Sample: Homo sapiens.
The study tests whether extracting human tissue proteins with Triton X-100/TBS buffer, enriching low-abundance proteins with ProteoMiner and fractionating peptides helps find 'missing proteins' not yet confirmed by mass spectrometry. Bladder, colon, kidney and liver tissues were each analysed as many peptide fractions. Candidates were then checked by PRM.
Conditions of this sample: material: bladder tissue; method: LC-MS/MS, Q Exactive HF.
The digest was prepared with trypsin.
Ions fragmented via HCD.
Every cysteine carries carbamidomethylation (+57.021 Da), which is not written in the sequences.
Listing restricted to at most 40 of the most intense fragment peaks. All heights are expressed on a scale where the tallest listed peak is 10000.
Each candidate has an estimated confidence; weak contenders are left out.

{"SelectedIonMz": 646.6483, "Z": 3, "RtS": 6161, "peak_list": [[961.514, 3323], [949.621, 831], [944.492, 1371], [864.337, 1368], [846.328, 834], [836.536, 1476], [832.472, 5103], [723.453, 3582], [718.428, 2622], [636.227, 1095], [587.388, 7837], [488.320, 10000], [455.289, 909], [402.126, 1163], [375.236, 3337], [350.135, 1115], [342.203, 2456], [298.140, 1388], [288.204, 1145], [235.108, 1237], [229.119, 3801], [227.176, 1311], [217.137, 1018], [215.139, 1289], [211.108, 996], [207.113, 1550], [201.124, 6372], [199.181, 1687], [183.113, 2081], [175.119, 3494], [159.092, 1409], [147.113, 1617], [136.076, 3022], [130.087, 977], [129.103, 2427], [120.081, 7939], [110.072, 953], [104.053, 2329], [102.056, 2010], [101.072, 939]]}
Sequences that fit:
1. EVSFDGNDLENMVLSLR, secure
Mods: none
Elemental formula: C82H132N22O30S
Calculated monoisotopic mass: 1936.9200 Da
Precursor mass error: +1.6 ppm
Intensity explained: 71%
Bonds covered: 10 of 16
From protein: Probable E3 ubiquitin-protein ligase HECTD4 (HECTD4, Q9Y4D8)
Location: 1008-1024
Protein's organism: Homo sapiens
Observed mass: 1936.923 Da
Residues whose order the peaks leave open: E1-V2, S3-D8
Annotation: a_1 = 102.056, imm. M = 104.053, imm. F = 120.081, y_1 = 175.119, a_2 = 201.124, internal SF-28 = 207.113, b_2-18 = 211.108, b_2 = 229.119, internal SF = 235.108, y_2 = 288.204, b_3-18 = 298.140, internal SFD = 350.135, y_3 = 375.236, internal DGND = 402.126, y_4 = 488.320, y_5 = 587.388, y_6 = 718.428, y_7 = 832.472, b_8-18 = 846.328, b_8 = 864.337, y_8-17 = 944.492, y_8 = 961.514